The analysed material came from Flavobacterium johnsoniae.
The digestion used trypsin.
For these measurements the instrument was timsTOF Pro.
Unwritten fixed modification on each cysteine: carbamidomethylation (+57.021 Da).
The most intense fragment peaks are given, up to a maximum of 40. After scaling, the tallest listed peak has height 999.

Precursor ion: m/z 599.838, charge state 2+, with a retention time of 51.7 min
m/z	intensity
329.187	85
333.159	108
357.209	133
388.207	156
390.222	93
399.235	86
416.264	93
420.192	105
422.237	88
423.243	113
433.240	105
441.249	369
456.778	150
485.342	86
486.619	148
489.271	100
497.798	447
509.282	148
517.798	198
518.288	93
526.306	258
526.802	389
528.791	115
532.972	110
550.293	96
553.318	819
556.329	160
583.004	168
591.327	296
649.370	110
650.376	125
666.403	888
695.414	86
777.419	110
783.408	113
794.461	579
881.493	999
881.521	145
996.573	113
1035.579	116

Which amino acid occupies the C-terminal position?
Residue: arginine (R).

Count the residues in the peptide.
The peptide is 10 residues long.

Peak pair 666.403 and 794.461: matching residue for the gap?
gap=128.058; residue=glutamine (Q); residue mass=128.059

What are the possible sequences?
FGLSQLHQLR (confidence 99%)

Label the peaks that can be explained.
y7 881.493
y5 666.403
y4 553.318
y6 794.461
y8++ 497.798
y7++ 441.249
parent-NH3++ 591.327
y9++ 526.306
b7 783.408
y5-NH3 649.370
y3 416.264
y3-NH3 399.235

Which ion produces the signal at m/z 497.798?
m/z 497.798: y8++, the last 8 residues (LSQLHQLR), charge 2+.

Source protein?
ATP-dependent DNA helicase RecG (SAMN05444388_11047, A0A1M5SLI4), residues 574 to 583 (shared; other genes: 1).

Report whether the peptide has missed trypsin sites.
Zero.

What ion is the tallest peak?
m/z 881.493 = y7; the last 7 residues (SQLHQLR), charge 1+.